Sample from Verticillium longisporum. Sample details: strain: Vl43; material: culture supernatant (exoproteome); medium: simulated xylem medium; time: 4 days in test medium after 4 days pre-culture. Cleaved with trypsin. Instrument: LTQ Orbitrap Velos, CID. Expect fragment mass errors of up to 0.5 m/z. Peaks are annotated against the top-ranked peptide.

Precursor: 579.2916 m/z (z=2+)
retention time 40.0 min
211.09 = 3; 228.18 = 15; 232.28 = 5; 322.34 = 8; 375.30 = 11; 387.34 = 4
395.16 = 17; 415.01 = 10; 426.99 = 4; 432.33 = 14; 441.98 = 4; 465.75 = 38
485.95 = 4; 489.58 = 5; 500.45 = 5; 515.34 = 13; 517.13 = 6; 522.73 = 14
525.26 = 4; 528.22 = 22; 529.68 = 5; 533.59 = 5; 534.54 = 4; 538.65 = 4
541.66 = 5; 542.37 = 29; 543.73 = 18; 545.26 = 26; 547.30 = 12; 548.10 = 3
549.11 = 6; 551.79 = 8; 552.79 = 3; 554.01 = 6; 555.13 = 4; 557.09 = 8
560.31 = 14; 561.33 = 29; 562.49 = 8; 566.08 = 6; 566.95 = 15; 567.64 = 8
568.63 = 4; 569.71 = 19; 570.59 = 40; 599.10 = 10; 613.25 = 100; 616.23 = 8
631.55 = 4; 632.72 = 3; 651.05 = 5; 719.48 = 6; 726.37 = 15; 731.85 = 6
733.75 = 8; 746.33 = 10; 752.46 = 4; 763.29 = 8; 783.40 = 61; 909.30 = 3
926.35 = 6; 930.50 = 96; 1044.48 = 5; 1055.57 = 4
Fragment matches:
y2 +GR: 232.28
y3 +Y: 395.16
y4 +M[Oxidation]: 542.37
y5 +A: 613.25
y6 +L: 726.37
y7 +G: 783.40
y8 +F: 930.50
y8++: 465.75
y9 +N: 1044.48
y9++: 522.73
b2 +IN: 228.18
b3 +F: 375.30
b4 +G: 432.33
b5 +L: 545.26
b6 +A: 616.23
b7 +M[Oxidation]: 763.29
b8 +Y: 926.35
y4-NH3: 525.26
b2-NH3: 211.09
b5-NH3: 528.22
b7-NH3: 746.33
b8-NH3: 909.30
prec-H2O++: 570.59
Assignment: INFGLAM[Oxidation]YGR
Reliability: firm
Competing matches: none
Chemical formula: C52H80N14O14S
Monoisotopic mass: 1156.5699 Da
Error: -1.1 ppm
Bond coverage: 8 of 9
Precursor neutral mass: 1156.569 Da
Stretches of unproven order: G9-R10